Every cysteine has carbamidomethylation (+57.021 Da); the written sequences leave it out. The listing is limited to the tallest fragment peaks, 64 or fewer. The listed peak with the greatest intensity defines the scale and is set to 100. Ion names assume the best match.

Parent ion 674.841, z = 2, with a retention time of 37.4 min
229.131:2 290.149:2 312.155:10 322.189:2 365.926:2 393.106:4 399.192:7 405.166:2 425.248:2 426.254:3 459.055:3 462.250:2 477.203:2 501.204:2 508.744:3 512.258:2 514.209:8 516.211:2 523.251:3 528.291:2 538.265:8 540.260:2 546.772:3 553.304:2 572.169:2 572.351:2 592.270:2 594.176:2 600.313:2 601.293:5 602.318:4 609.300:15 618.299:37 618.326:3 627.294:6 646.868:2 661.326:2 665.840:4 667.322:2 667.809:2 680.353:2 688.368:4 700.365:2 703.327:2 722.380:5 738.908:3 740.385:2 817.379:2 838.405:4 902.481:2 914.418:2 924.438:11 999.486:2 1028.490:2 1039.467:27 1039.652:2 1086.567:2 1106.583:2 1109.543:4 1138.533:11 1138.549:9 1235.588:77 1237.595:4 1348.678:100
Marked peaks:
y2 +FR	322.19
y4 +SE	538.27
y5 +A	609.30
y6 +I	722.38
y8 +SD	924.44
y9 +D	1039.47
y10 +V	1138.53
y11 +P	1235.59
y11 2+	618.30
b4	425.25
b6 +SD	627.29
b7 +I	740.39
y5-NH3	592.27
parent-H2O 2+	665.84
parent	1348.68
internal PVD	312.16
Proposed peptide: LPVDSDIASEFR
Confidence: 0.99
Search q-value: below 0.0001; From protein: Glutamine--fructose-6-phosphate aminotransferase [isomerizing] (glmS, Q577Y1); Protein positions: 318-329; Protein's organism: Brucella abortus; Measured neutral mass: 1347.667 Da; Order not fixed by the main ion series: S5-D6, S9-E10, F11-R12

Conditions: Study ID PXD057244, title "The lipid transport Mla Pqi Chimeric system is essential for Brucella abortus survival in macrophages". Material from Brucella abortus was analysed. Recorded for this sample: material: cell lysate; extract: Strep-tag affinity pull-down of MpcA (MagStrep XT beads). Enzymatic digestion was performed using trypsin. MS/MS acquired on timsTOF Pro.